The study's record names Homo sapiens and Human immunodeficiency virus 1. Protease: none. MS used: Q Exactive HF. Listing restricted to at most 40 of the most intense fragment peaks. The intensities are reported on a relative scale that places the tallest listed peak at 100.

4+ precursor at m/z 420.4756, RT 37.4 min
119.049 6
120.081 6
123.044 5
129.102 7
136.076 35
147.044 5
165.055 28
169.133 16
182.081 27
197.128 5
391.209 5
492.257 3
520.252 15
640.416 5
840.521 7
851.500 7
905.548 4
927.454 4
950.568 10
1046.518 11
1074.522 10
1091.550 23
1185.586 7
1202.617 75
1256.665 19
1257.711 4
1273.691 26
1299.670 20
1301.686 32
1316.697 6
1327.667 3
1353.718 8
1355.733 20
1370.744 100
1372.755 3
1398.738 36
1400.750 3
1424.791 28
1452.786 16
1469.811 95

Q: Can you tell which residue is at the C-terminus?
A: Y (tyrosine).

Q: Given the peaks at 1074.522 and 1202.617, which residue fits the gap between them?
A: That is a gap of 128.095, so it matches lysine (K) (residue mass 128.095).

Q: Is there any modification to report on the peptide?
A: No, none.

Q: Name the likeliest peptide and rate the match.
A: RSFEHRNFKPVVY, probability 99%

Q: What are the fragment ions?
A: 120.081 imm. F, 136.076 imm. Y, 182.081 y1, 391.209 b3, 492.257 a4, 520.252 b4, 927.454 b7, 1074.522 b8, 1185.586 b9-NH3, 1202.617 b9, 1299.670 b10, 1370.744 a11, 1398.738 b11

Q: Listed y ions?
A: y1.

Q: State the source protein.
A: UPF0538 protein C2orf76 (C2orf76, Q3KRA6, Homo sapiens), residues 14 to 26.

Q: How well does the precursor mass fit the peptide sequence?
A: Theoretical m/z 420.4758; mass error -0.4 ppm.